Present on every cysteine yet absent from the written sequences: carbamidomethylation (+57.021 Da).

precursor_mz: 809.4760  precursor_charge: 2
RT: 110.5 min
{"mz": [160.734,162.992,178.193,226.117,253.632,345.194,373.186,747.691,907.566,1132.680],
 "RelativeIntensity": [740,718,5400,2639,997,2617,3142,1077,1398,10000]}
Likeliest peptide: PGAFIPGAPVQPVVLR - 90%
Cleavages seen: 4 of 15
Species: Homo sapiens
Fragment annotation:
- b3, 226.117
- a4, 345.194
- b4, 373.186
- y8, 907.566
- y11, 1132.680

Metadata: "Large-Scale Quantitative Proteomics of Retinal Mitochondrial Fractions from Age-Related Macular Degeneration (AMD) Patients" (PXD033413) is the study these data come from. Sampled organism(s): Homo sapiens. Recorded for this sample: material: retinal pigment epithelium, organelle-enriched fraction; clinical group: no AMD (Minnesota Grading System stage 1). Proteolysis was carried out with trypsin. Measurements were performed with Orbitrap Fusion Lumos as the instrument.